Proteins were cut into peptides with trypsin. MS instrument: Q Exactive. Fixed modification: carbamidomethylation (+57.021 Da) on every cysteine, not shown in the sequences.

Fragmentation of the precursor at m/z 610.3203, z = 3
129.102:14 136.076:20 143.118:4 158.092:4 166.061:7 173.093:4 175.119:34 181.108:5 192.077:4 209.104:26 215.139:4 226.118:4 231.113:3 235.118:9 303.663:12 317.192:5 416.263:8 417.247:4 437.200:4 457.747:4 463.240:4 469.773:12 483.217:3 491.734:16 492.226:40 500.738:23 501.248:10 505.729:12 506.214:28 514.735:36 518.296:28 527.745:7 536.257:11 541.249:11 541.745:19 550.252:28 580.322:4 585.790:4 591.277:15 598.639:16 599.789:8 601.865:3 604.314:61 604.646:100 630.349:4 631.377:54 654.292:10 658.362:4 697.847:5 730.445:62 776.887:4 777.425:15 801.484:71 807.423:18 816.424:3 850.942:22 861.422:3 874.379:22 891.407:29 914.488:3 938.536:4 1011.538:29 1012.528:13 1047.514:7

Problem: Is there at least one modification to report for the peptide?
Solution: No, none to report.

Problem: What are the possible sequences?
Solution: QSGGRGQYGHAVITLER 0.99

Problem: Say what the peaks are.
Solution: 175.119 = y(1) | 417.247 = y(3) | 518.296 = y(4) | 631.377 = y(5) | 730.445 = y(6) | 801.484 = y(7) | 938.536 = y(8) | 469.773 = y(8)^2 | 807.423 = y(15)^2 | 850.942 = y(16)^2 | 891.407 = b(9) | 514.735 = b(10)^2 | 550.252 = b(11)^2 | 599.789 = b(12)^2 | 158.092 = y(1)-NH3 | 654.292 = b(7)-NH3 | 874.379 = b(9)-NH3 | 437.200 = b(9)-H2O^2 | 505.729 = b(10)-H2O^2 | 541.249 = b(11)-H2O^2 | 541.745 = b(11)-NH3^2 | 591.277 = b(12)-NH3^2 | 697.847 = b(14)-H2O^2 | 604.314 = precursor-H2O^3 | 604.646 = precursor-NH3^3 | 181.108 = internal HA-CO | 209.104 = internal HA | 215.139 = internal IT | 136.076 = immonium Y

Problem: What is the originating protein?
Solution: Elongation factor G (fusA, A0A0J5VT33, Burkholderia cepacia), residues 506 to 522.

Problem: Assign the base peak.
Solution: At m/z 604.646: precursor-NH3^3, corresponding to the whole peptide after loss of ammonia.

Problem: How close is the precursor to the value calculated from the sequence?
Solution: The calculated value is m/z 610.3186, and the resulting error is +2.8 ppm.

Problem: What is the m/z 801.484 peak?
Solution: The peak at m/z 801.484 comes from y(7), that is, the last 7 residues (AVITLER), charge 1+.